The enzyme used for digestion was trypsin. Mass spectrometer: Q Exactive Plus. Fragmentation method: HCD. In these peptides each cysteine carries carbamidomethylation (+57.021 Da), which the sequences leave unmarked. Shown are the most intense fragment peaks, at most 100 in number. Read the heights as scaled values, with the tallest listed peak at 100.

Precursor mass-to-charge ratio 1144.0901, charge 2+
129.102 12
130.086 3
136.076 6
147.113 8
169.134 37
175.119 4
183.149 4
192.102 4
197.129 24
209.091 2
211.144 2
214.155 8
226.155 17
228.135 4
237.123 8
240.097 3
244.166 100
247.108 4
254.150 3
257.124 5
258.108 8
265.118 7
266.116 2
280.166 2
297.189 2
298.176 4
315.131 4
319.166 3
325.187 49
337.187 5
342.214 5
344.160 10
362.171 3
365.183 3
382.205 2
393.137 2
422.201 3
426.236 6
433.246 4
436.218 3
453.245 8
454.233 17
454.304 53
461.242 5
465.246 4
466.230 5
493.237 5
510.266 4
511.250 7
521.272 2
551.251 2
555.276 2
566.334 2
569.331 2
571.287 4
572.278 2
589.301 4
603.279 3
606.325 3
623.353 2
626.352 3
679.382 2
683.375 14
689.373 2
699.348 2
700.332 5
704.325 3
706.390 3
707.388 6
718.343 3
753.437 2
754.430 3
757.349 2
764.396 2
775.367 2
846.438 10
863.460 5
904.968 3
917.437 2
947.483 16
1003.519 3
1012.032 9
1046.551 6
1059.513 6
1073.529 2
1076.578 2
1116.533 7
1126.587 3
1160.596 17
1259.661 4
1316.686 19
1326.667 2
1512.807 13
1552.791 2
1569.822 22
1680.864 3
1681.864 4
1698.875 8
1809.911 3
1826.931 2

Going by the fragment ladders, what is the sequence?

For precursor m/z 1144.0901 and charge 2+: neutral mass 2286.166 Da.

y series, reading in from the C-terminus, initial value water plus a proton (19.018):
y1 147.113: +128.095 = K
y2 244.166: +97.053 = P
y4 454.304: +210.138 = maybe L/I + P; order not shown
y5 569.331: +115.027 = D
y6 626.352: +57.021 = G
y7 683.375: +57.023 = G
y8 846.438: +163.063 = Y
y9 947.483: +101.045 = T
y10 1046.551: +99.068 = V
y11 1160.596: +114.045 = N
y12 1259.661: +99.065 = V
y13 1316.686: +57.025 = G
y15 1512.807: +196.121 = maybe P + V; order not shown
y16 1569.822: +57.015 = G
y17 1698.875: +129.053 = perhaps E
y18 1826.931: +128.056 = Q
Beyond the last y ion, up to the whole peptide (MH+): 460.24 = an open gap

b series from the N-terminal end, starting value H+ (1.007):
b2 265.118: +264.111 = maybe T + Y; order not shown
b3 362.171: +97.053 = P
b4 461.242: +99.071 = V
b5 589.301: +128.059 = Q
b6 718.343: +129.042 = perhaps E
b7 775.367: +57.024 = G

That gives [264.111]PVQ[129.042]G[196.121]GVNVTYGGD[210.138]PK; these steps do not settle the rest.

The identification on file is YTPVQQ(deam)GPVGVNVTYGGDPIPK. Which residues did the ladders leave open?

264.111 Da is YT, whose residues add up to 264.111.
129.042 Da is Q(deam), whose residues add up to 129.043.
196.121 Da is PV, whose residues add up to 196.121.
210.138 Da is PI, whose residues add up to 210.137.
Total: 2286.153 Da calculated, 2286.166 Da from the precursor.

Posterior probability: 0.99
Fragment annotation:
y1-H2O 129.102
y1-NH3 130.086
imm. Y 136.076
y1 147.113
internal-PV-CO 169.134
internal-PI-CO 183.149
internal-PV 197.129
internal-PI 211.144
y2-H2O 226.155
internal-VQ 228.135
a2 237.123
y2 244.166
b2-H2O 247.108
internal-GPV 254.150
internal-QQ(deam) 258.108
b2 265.118
internal-TPV-H2O 280.166
internal-TPV 298.176
internal-QQ(deam)G 315.131
internal-PVQ 325.187
b3-H2O 344.160
b3 362.171
internal-TPVQ 426.236
a4 433.246
internal-PVQQ(deam) 454.233
y4 454.304
b4 461.242
internal-PVQQ(deam)G 511.250
internal-PVGVNV 566.334
y5 569.331
b5-H2O 571.287
b5-NH3 572.278
b5 589.301
y6 626.352
y7 683.375
b6-H2O 700.332
b6 718.343
b7-H2O 757.349
b7 775.367
y8 846.438
y18-H2O++ 904.968
y9 947.483
y20-NH3++ 1003.519
y20++ 1012.032
y10 1046.551
y11 1160.596
y12 1259.661
y13 1316.686
y15 1512.807
y16-NH3 1552.791
y16 1569.822
y17-H2O 1680.864
y17-H2O isotope 1681.864
y17 1698.875
y18-NH3 1809.911
y18 1826.931